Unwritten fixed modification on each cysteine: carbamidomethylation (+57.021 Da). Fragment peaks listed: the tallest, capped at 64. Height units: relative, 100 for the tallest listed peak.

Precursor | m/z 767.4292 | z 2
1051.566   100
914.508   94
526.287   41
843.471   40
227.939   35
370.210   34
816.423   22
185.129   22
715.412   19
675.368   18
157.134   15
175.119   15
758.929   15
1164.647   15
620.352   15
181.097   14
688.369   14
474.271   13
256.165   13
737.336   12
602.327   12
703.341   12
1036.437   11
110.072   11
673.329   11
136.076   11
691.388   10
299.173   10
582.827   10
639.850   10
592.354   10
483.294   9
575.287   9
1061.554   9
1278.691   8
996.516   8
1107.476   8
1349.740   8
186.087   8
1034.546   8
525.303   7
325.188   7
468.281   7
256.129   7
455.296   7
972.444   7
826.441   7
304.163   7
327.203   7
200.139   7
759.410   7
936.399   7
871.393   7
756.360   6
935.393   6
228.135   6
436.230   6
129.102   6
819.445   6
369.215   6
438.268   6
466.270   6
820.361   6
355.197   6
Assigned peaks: y1 +R = 175.119, y2 +E = 304.163, y4 +GL = 474.271, y5 +Q = 602.327, y6 +L = 715.412, y7 +Q = 843.471, y8 +A = 914.508, y9 +H = 1051.566, y9^2+ = 526.287, y10 +I = 1164.647, y10^2+ = 582.827, y11 +N = 1278.691, y11^2+ = 639.850, y12 +A = 1349.740, y12^2+ = 675.368, b2 +AL = 185.129, b3 +A = 256.165, b4 +N = 370.210, b5 +I = 483.294, b6 +H = 620.352, b7 +A = 691.388, b8 +Q = 819.445, y7-NH3 = 826.441, y9-NH3 = 1034.546, b5-NH3 = 466.270, a2 = 157.134, a5 = 455.296, a6 = 592.354, int AN = 186.087, int NI-CO = 200.139, int NI = 228.135, int LAN = 299.173, int ANIH = 436.230, H immonium = 110.072
Potential peptides: {"ALANIHAQLQGLER": 0.99}
Mods: none
Formula: C66H112N22O20
Monoisotopic mass: 1532.8423 Da
Mass error: +1.0 ppm
Intensity explained: 68%
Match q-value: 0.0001
Neutral mass: 1532.844 Da
Order not shown by the fragments: A1-L2, G11-L12
Likely also present: IPSAVGYQPTLATDM(ox)GTM(ox)QER (3+, m/z 766.70): b4 = 369.215, b5 = 468.281, b6 = 525.303, b7 = 688.369, b8 = 816.423

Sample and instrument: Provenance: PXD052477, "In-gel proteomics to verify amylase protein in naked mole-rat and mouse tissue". The study's record names Mus musculus and Heterocephalus glaber. Recorded for this sample: extract: in-gel tryptic digest. Enzyme used for proteolysis: trypsin. The instrument was Orbitrap Exploris 480, and the fragmentation method was HCD.